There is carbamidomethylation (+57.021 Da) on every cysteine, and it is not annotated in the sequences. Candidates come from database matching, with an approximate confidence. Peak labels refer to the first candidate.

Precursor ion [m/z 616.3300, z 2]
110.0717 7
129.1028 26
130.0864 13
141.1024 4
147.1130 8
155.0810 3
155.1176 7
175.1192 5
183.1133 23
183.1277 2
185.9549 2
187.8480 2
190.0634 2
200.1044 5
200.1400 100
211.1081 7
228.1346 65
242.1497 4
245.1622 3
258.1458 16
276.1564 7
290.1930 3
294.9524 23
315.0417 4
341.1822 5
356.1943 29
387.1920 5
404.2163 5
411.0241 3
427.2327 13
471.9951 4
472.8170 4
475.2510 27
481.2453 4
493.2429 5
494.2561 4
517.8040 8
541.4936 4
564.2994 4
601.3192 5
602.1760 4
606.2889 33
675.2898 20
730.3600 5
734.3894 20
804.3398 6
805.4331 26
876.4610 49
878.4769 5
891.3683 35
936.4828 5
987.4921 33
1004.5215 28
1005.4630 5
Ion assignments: [(147.11, "y1"), (276.16, "y2"), (404.22, "y3"), (475.25, "y4"), (606.29, "y5"), (734.39, "y6"), (805.43, "y7"), (876.46, "y8"), (1004.52, "y9"), (228.13, "b2"), (356.19, "b3"), (427.23, "b4"), (129.10, "y1-H2O"), (130.09, "y1-NH3"), (258.15, "y2-H2O"), (387.19, "y3-NH3"), (987.49, "y9-NH3"), (494.26, "y9-NH3^2"), (211.11, "b2-NH3"), (481.25, "b5-NH3"), (200.14, "a2"), (200.10, "internal-QA"), (242.15, "internal-LQ")]
Hits:
1. NLQAAKMAQEK (very strong, 99%)
Molecular formula: C51H90N16O17S
Precursor error: +5.2 ppm
Cleavages seen: 9 of 10
Taxon: Homo sapiens
Measured neutral mass: 1230.645 Da

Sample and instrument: The sample derives from Homo sapiens. The peptides come from proteins digested with trypsin. The experiment used HCD for fragmentation.